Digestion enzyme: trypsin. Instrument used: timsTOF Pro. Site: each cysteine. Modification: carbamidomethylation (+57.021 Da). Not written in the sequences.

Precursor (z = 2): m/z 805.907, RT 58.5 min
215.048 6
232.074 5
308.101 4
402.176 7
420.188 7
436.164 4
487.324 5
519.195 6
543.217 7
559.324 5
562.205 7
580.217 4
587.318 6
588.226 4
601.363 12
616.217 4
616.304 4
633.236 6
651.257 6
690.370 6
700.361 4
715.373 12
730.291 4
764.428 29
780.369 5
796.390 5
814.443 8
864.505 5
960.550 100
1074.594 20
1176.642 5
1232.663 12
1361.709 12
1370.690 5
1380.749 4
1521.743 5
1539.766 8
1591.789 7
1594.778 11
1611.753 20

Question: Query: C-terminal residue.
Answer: It is lysine (K).

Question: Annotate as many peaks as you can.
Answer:
487.324	y4
601.363	y5 +N
764.428	y6 +Y
960.550	y8 +PV
1074.594	y9 +N
1232.663	y11 +GT
690.370	y12 2+ +F
1539.766	y13 +C
232.074	b2 +AC
436.164	b4 +FG
651.257	b6 +TN
1361.709	y12-H2O
1521.743	y13-H2O
519.195	b5-H2O
730.291	b7-H2O
420.188	int FGTN
587.318	int PVYNI
715.373	int PVYNIQ

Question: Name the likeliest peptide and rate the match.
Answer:
  ACFGTNPVYNIQVK (almost certain)

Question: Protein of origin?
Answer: Uncharacterized protein (LOC110530587, A0A8C7VW61, Oncorhynchus mykiss), residues 1526 to 1539 (not unique: other genes encoding it, 1).

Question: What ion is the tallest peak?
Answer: It is y8 at m/z 960.550: the last 8 residues (PVYNIQVK), charge 1+.